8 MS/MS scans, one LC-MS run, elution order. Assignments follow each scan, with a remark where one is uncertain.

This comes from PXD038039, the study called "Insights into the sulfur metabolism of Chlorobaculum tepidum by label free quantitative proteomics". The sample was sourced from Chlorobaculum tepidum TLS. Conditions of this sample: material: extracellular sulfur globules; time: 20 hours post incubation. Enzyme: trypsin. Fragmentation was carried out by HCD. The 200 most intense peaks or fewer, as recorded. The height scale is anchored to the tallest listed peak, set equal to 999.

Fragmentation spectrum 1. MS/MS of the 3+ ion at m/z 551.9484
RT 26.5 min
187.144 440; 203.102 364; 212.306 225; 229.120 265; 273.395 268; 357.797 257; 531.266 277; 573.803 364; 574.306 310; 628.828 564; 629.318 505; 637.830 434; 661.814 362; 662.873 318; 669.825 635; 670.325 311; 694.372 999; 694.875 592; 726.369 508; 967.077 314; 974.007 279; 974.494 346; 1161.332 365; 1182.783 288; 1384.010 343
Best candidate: TTIQM(+15.99)IKDKEM(+15.99)QR
P(correct): 0.60
Alternative assignments: another sequence or form [0.40]
Labelled peaks:
203.102	b2
637.830	y10-64(2+)
669.825	y10(2+)
670.325	y10(2+) iso1
694.372	y11-64(2+)
694.875	y11-64(2+) iso1
726.369	y11(2+)

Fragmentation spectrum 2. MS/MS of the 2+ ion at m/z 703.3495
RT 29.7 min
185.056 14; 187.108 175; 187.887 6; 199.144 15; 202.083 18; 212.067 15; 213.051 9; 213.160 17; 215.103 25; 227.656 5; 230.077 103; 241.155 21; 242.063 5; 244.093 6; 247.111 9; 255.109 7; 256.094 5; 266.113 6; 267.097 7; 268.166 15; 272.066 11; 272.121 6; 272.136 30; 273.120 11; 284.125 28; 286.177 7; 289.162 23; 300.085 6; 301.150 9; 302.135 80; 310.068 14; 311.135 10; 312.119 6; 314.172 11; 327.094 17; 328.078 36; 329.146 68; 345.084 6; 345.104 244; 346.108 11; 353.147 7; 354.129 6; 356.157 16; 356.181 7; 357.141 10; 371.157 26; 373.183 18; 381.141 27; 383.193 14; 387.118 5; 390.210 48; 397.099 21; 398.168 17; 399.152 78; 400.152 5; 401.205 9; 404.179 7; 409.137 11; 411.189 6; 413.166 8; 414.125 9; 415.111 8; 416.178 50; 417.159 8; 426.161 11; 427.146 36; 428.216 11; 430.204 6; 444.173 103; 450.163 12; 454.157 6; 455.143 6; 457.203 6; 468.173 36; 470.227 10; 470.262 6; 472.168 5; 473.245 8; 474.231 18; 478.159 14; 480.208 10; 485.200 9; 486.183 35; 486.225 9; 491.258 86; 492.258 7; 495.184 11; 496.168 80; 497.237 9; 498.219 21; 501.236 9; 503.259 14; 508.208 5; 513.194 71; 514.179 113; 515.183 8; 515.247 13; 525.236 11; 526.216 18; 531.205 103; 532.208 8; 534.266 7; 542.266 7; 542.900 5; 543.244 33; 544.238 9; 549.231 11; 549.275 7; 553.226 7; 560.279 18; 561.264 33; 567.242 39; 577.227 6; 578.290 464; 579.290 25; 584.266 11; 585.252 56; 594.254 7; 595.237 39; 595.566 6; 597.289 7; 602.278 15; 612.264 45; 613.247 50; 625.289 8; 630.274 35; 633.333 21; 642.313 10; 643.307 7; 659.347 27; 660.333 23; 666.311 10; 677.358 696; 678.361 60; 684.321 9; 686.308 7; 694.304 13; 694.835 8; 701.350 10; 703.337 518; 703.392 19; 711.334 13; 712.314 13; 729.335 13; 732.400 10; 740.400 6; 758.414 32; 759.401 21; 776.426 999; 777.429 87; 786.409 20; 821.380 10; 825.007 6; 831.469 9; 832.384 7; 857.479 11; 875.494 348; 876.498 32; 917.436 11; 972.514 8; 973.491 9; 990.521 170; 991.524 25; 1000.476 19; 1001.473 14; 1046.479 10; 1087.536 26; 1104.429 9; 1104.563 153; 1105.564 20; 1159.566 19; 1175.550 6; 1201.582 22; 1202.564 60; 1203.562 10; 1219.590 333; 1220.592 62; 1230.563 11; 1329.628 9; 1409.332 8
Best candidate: SVDNDVVVSTTNR
P(correct): 0.99
Calculated mass: 1404.6845 Da
Precursor mass error: -0.0 ppm
Labelled peaks:
187.108	b2
199.144	internal-VV
202.083	internal-DN-28
215.103	internal-VD
230.077	internal-DN
268.166	internal-VVS-18
272.136	y2-17
284.125	b3-18
286.177	internal-VVS
289.162	y2
302.135	b3
314.172	internal-DVV
329.146	internal-VDN
345.104	internal-DND
346.108	internal-DND iso1
373.183	y3-17
390.210	y3
398.168	b4-18
399.152	b4-17
400.152	b4-17 iso1
404.179	internal-STTN
416.178	b4
428.216	internal-NDVV
444.173	internal-VDND
473.245	y4-18
474.231	y4-17
491.258	y4
492.258	y4 iso1
513.194	b5-18
514.179	b5-17
515.183	b5-17 iso1
531.205	b5
532.208	b5 iso1
560.279	y5-18
561.264	y5-17
578.290	y5
579.290	y5 iso1
602.278	a6
612.264	b6-18
613.247	b6-17
630.274	b6
659.347	y6-18
660.333	y6-17
677.358	y6
678.361	y6 iso1
694.835	precursor-17(2+)
701.350	a7
711.334	b7-18
712.314	b7-17
729.335	b7
758.414	y7-18
759.401	y7-17
776.426	y7
777.429	y7 iso1
857.479	y8-18
875.494	y8
876.498	y8 iso1
972.514	y9-18
973.491	y9-17
990.521	y9
991.524	y9 iso1
1087.536	y10-17
1104.563	y10
1105.564	y10 iso1
1201.582	y11-18
1202.564	y11-17
1203.562	y11-17 iso1
1219.590	y11
1220.592	y11 iso1

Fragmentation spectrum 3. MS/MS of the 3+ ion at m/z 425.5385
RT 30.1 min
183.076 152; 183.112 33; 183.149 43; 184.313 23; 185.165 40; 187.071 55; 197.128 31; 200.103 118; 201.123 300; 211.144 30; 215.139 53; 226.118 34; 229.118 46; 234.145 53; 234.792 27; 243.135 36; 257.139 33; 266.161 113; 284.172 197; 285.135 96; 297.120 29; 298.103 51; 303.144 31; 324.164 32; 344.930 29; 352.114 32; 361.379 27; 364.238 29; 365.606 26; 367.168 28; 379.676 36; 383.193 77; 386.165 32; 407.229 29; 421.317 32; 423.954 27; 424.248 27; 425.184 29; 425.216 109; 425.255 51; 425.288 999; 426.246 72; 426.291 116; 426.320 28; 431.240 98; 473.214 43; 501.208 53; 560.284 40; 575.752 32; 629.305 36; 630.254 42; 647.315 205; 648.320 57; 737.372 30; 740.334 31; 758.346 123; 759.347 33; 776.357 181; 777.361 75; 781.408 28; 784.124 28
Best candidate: AQADIESEFHK
P(correct): 0.99
Calculated mass: 1273.5939 Da
Precursor mass error: -0.2 ppm
Labelled peaks:
183.076	b2-17
187.071	internal-AD
200.103	b2
201.123	internal-DI-28
215.139	internal-IE-28
229.118	internal-DI
243.135	internal-IE
257.139	internal-FH-28
266.161	y2-18
284.172	y2
285.135	internal-FH
324.164	y5(2+)
379.676	y6-18(2+)
386.165	b4
431.240	y3
501.208	internal-SEFH
560.284	y4
629.305	y5-18
647.315	y5
648.320	y5 iso1
758.346	y6-18
759.347	y6-18 iso1
776.357	y6
777.361	y6 iso1

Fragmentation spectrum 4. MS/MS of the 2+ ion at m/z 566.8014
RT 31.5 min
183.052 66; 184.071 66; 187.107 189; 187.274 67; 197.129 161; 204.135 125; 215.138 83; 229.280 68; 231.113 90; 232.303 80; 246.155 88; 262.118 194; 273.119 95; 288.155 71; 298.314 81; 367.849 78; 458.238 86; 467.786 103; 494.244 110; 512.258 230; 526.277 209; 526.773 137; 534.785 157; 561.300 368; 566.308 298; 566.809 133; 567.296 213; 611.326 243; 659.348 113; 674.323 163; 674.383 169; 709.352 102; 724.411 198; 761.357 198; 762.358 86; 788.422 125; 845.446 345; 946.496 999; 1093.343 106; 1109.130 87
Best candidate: SVTGNLDTVAR
P(correct): 0.99
Calculated mass: 1131.5884 Da
Precursor mass error: -0.1 ppm
Labelled peaks:
187.107	b2
246.155	y2
273.119	internal-TGN
288.155	b3
561.300	y5
674.383	y6
788.422	y7
845.446	y8
946.496	y9
Probably mixed in: GGFM(+15.99)IVGGGHGK (2+, m/z 566.78): y2 204.135, b3 262.118, y6 512.258, y7 611.326, y8 724.411

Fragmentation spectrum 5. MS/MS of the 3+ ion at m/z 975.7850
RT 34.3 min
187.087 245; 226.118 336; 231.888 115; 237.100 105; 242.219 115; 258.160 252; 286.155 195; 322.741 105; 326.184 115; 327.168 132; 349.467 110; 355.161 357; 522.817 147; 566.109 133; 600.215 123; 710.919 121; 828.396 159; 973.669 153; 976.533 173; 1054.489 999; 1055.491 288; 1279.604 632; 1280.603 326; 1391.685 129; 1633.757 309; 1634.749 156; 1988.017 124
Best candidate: VWSDAASNLYGQPGAEPQPETNGHAGGSK
P(correct): 0.60
Alternative assignments: another sequence or form [0.40]
Labelled peaks:
226.118	internal-QP
258.160	a2
286.155	b2
355.161	internal-EPQ
828.396	y9
1054.489	y11
1055.491	y11 iso1
1279.604	y13
1280.603	y13 iso1
1633.757	y17
1634.749	y17 iso1

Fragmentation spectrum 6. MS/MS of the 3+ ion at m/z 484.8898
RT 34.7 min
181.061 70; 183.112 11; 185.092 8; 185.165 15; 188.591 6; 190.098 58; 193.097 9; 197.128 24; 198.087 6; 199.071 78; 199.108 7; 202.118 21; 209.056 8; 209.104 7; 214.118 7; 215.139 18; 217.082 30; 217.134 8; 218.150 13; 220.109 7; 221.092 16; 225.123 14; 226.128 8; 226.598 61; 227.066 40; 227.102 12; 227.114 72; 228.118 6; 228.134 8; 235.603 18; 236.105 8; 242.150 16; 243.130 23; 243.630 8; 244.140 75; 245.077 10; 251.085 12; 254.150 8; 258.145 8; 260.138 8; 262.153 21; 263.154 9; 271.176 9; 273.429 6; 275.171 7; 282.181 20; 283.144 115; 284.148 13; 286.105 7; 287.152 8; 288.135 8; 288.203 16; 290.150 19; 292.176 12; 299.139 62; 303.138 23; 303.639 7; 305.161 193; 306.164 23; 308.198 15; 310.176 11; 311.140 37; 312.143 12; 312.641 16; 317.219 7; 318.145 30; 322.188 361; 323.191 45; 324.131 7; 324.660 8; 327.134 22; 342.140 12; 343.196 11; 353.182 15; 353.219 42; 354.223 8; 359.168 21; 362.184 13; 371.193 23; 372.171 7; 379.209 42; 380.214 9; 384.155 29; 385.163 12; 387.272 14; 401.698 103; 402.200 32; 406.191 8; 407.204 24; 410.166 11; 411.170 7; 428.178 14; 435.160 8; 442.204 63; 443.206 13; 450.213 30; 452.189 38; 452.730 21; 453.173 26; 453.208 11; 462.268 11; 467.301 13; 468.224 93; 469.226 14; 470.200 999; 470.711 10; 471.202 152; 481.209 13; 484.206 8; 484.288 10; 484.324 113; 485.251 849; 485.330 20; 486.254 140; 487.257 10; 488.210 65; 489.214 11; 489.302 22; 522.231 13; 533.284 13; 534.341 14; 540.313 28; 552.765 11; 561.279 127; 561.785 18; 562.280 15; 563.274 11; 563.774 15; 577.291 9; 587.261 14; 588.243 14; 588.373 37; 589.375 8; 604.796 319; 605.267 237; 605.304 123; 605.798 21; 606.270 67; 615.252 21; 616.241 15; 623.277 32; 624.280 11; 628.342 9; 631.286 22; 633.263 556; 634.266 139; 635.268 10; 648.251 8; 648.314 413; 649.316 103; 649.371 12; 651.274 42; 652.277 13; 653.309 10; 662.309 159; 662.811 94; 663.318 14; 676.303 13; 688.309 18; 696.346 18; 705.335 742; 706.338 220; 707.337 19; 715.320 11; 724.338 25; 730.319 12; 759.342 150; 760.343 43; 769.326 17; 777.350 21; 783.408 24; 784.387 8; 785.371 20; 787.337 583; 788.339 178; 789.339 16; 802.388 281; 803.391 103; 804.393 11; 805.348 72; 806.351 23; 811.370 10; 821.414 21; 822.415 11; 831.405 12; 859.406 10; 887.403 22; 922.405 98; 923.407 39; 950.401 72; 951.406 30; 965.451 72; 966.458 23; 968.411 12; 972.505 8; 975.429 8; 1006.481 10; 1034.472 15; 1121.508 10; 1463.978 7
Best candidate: EDSRYPGYYFR
P(correct): 0.99
Calculated mass: 1451.6470 Da
Precursor mass error: +0.4 ppm
Labelled peaks:
193.097	internal-GY-28
217.082	a2
221.092	internal-GY
226.128	internal-SR-18
227.066	b2-18
235.603	b4-18(2+)
236.105	b4-18(2+) iso1
243.130	y3(2+)
243.630	y3(2+) iso1
244.140	internal-SR
245.077	b2
283.144	internal-YF-28
284.148	internal-YF-28 iso1
299.139	internal-YY-28
305.161	y2-17
306.164	y2-17 iso1
311.140	internal-YF
312.143	internal-YF iso1
318.145	internal-YPG
322.188	y2
323.191	y2 iso1
324.660	y4(2+)
327.134	internal-YY
359.168	internal-DSR
384.155	internal-GYY
401.698	y6(2+)
402.200	y6(2+) iso1
407.204	internal-SRY
468.224	y3-17
469.226	y3-17 iso1
470.200	b4-18
471.202	b4-18 iso1
481.209	internal-YPGY
488.210	b4
489.214	b4 iso1
522.231	internal-DSRY
552.765	y8-17(2+)
561.279	y8(2+)
561.785	y8(2+) iso1
604.796	y9(2+)
605.304	y9(2+) iso1
623.277	a5
624.280	a5 iso1
631.286	y4-17
633.263	b5-18
634.266	b5-18 iso1
635.268	b5-18 iso2
648.314	y4
649.316	y4 iso1
651.274	b5
652.277	b5 iso1
653.309	y10-18(2+)
662.309	y10(2+)
662.811	y10(2+) iso1
663.318	y10(2+) iso2
688.309	y5-17
705.335	y5
706.338	y5 iso1
707.337	y5 iso2
730.319	b6-18
777.350	a7
787.337	b7-18
788.339	b7-18 iso1
789.339	b7-18 iso2
802.388	y6
803.391	y6 iso1
804.393	y6 iso2
805.348	b7
806.351	b7 iso1
950.401	b8-18
951.406	b8-18 iso1
965.451	y7
966.458	y7 iso1
968.411	b8

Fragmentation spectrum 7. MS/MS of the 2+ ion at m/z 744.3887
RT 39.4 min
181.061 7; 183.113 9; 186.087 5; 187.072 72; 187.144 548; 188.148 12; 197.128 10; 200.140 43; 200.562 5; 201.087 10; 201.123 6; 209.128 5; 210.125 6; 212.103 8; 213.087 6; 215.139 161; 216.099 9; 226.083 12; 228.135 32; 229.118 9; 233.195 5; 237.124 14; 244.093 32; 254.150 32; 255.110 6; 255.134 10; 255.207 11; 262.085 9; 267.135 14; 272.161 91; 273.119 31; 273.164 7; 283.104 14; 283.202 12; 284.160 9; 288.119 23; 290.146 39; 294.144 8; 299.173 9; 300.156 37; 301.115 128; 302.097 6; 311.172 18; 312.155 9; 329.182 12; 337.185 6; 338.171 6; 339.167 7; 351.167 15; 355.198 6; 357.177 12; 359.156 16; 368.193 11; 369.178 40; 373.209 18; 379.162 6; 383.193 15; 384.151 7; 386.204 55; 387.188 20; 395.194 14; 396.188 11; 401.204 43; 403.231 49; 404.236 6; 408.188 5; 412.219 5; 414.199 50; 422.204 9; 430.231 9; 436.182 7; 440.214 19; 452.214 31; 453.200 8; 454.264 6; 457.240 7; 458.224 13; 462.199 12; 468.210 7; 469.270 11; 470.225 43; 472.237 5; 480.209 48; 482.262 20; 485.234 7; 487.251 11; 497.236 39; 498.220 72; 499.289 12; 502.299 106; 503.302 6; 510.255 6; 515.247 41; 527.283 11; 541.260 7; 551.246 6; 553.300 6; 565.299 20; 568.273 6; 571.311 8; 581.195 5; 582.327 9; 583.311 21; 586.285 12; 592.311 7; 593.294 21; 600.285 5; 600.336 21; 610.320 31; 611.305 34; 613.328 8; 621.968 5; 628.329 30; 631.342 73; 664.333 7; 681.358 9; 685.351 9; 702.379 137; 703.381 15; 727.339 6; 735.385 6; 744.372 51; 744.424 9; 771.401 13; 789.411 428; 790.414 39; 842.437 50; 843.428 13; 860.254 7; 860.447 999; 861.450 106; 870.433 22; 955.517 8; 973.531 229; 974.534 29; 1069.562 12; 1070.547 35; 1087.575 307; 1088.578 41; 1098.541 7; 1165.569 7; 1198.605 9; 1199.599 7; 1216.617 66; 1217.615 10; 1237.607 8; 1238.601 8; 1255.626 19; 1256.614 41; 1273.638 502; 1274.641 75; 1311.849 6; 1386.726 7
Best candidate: TLGENIASAEVLDR
P(correct): 0.99
Calculated mass: 1486.7627 Da
Precursor mass error: +0.1 ppm
Labelled peaks:
187.072	internal-GE
187.144	a2
188.148	a2 iso1
197.128	b2-18
200.140	internal-NI-28
201.087	internal-AE
201.123	internal-EV-28
215.139	b2
216.099	internal-EN-28
226.083	internal-EN-18
228.135	internal-NI
229.118	internal-EV
244.093	internal-EN
254.150	b3-18
272.161	b3
273.119	y2-17
273.164	b3 iso1
283.104	internal-GEN-18
288.119	internal-SAE
290.146	y2
299.173	internal-NIA
300.156	internal-LGE
301.115	internal-GEN
339.167	internal-ENI-18
357.177	internal-ENI
359.156	internal-ASAE
373.209	a4
383.193	b4-18
386.204	y3-17
387.188	internal-SAEV
401.204	b4
403.231	y3
404.236	y3 iso1
414.199	internal-LGEN
487.251	a5
497.236	b5-18
498.220	b5-17
502.299	y4
503.302	y4 iso1
515.247	b5
600.336	a6
610.320	b6-18
611.305	b6-17
613.328	y5-18
628.329	b6
631.342	y5
681.358	b7-18
685.351	y6-17
702.379	y6
703.381	y6 iso1
735.385	precursor-18(2+)
771.401	y7-18
789.411	y7
790.414	y7 iso1
842.437	y8-18
843.428	y8-17
860.447	y8
861.450	y8 iso1
955.517	y9-18
973.531	y9
974.534	y9 iso1
1069.562	y10-18
1070.547	y10-17
1087.575	y10
1088.578	y10 iso1
1198.605	y11-18
1199.599	y11-18 iso1
1216.617	y11
1217.615	y11 iso1
1255.626	y12-18
1256.614	y12-17
1273.638	y12
1274.641	y12 iso1
1386.726	y13

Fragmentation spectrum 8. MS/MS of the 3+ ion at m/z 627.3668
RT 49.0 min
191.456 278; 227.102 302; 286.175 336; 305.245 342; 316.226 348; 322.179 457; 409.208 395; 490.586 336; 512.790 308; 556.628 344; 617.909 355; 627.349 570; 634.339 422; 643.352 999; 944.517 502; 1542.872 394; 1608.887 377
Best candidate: TAIVLVPEISLTPQTAAR
P(correct): 0.60
Alternative assignments: another sequence or form [0.40]
Labelled peaks:
286.175	b3
322.179	y6(2+)
643.352	y6
944.517	y9